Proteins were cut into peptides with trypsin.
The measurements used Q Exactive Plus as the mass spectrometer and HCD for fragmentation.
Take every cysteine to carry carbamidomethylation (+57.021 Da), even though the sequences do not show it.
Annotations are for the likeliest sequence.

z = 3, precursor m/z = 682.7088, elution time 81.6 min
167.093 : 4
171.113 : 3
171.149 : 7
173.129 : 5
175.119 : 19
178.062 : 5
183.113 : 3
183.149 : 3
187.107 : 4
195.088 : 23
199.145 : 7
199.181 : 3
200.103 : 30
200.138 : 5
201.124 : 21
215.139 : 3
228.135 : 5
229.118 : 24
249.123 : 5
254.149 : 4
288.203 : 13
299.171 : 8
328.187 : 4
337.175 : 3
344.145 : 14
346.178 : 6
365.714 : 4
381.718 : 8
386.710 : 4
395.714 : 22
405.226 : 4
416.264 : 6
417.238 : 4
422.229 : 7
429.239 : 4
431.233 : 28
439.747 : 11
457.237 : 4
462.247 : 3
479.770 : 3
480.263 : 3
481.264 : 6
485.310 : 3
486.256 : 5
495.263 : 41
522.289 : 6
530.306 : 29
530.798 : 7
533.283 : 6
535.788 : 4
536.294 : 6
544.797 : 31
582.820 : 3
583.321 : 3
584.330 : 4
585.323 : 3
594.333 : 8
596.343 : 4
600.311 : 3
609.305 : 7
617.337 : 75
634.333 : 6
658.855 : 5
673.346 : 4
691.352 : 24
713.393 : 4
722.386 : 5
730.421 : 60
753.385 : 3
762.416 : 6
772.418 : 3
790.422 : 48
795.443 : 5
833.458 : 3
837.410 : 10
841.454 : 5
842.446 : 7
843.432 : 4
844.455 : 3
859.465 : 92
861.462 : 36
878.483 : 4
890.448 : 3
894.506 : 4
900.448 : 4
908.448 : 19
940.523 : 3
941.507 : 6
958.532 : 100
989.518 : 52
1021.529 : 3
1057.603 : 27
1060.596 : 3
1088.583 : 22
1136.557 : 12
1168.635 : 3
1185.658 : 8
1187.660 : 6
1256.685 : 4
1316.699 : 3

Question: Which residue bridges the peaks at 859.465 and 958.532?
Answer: The spacing of 99.067 matches valine (V), whose residue mass is 99.068.

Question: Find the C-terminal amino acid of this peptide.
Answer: That is arginine (R).

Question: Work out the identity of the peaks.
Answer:
- 958.532: y(8)
- 859.465: y(7)
- 617.337: y(5)
- 730.421: y(6)
- 989.518: b(11)
- 790.422: b(9)
- 495.263: b(11)++
- 861.462: b(10)
- 544.797: b(12)++
- 200.103: int AQ
- 530.306: y(4)
- 431.233: b(10)++
- 1057.603: y(9)
- 691.352: b(8)
- 229.118: int VE
- 195.088: b(2)
- 1088.583: b(12)
- 395.714: b(9)++
- 201.124: int LS
- 175.119: y(1)
- 288.203: y(2)
- 1185.658: y(10)
- 594.333: b(13)++
- 299.171: int VAQ
- 171.149: int VV-CO
- 842.446: y(7)-NH3
- 199.145: int VV
- 422.229: b(10)-H2O++
- 634.333: b(7)
- 533.283: b(6)
- 346.178: b(8)++
- 416.264: y(3)
- 1187.660: b(13)
- 941.507: y(8)-NH3
- 536.294: b(12)-H2O++ isotope
- 173.129: int LS-CO
- 200.138: int QV-CO
- 486.256: b(11)-H2O++
- 228.135: int QV
- 658.855: b(14)++
- 841.454: y(7)-H2O
- 167.093: a(2)
- 535.788: b(12)-H2O++
- 328.187: int VVE
- 584.330: y(10)-H2O++
- 386.710: b(9)-H2O++
- 713.393: y(6)-NH3
- 405.226: b(4)
- 673.346: b(8)-H2O
- 365.714: y(6)++
- 772.418: b(9)-H2O
- 600.311: y(5)-NH3
- 479.770: y(8)++
- 585.323: b(13)-H2O++
- 1060.596: a(12)
- 183.113: int LS-H2O
- 1316.699: b(14)
- 1168.635: y(10)-NH3
- 940.523: y(8)-H2O
- 337.175: b(8)-H2O++
- 171.113: int IG
- 462.247: b(5)
- 833.458: a(10)

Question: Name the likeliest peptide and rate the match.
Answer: GHPIGATGVAQVVELSNQLR - 0.99

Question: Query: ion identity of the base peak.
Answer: m/z 958.532 corresponds to y(8), i.e. the last 8 residues (VELSNQLR), charge 1+.

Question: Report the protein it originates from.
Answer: propanoyl-CoA C-acyltransferase (WBGene00279885, A0A2A6CM63, Pristionchus pacificus), residues 341 to 360.